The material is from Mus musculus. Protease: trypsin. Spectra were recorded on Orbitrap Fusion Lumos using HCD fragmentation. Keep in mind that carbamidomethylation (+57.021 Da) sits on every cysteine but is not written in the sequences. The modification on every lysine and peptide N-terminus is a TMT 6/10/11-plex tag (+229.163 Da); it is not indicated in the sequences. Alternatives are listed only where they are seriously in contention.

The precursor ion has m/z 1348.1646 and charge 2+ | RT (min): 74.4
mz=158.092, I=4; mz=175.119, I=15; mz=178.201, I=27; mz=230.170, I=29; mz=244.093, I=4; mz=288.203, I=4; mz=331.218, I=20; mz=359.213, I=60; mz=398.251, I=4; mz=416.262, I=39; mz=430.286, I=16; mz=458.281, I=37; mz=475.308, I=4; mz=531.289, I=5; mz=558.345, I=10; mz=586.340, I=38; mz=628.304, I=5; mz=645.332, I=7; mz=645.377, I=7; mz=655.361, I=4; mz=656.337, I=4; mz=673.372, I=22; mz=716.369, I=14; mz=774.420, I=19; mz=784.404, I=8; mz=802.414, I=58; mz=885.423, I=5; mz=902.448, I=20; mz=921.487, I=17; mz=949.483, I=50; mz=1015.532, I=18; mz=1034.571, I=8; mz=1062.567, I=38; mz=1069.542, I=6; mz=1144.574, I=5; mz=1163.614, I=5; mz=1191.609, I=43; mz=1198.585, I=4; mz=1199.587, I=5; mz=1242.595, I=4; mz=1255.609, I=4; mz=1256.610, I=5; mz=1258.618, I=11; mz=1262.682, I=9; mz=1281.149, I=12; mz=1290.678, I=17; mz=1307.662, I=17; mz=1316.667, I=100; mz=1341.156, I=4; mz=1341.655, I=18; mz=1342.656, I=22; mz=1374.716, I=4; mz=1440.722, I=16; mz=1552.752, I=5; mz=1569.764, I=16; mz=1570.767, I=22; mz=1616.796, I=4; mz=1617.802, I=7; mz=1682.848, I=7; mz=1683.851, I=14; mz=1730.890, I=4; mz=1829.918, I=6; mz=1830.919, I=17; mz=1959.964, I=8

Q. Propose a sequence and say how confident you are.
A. EVQSEFIEVM[Oxidation]NEIWANDQIR [99%]

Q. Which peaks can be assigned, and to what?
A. 158.092: y1-17; 175.119: y1; 230.170: tag ion; 244.093: int. NE; 288.203: y2; 331.218: a1; 359.213: b1; 398.251: y3-18; 416.262: y3; 430.286: a2; 458.281: b2; 531.289: y4; 558.345: a3; 586.340: b3; 628.304: y5-17; 645.332: y5; 645.377: a4; 655.361: b4-18; 673.372: b4; 716.369: y6; 774.420: a5; 784.404: b5-18; 802.414: b5; 885.423: y7-17; 902.448: y7; 921.487: a6; 949.483: b6; 1015.532: y8; 1034.571: a7; 1062.567: b7; 1144.574: y9; 1163.614: a8; 1191.609: b8; 1258.618: y10; 1262.682: a9; 1290.678: b9; 1341.655: y11-64; 1342.656: y11-64 isotope; 1440.722: y12-64; 1569.764: y13-64; 1570.767: y13-64 isotope; 1616.796: b12-64; 1617.802: b12-64 isotope; 1682.848: y14-64; 1683.851: y14-64 isotope; 1829.918: y15-64

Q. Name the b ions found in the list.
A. b1, b2, b3, b4, b5, b6, b7, b8 and b9.

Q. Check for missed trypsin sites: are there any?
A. Zero.

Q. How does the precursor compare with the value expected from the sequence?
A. Calculated m/z: 1348.1654; error: -0.6 ppm.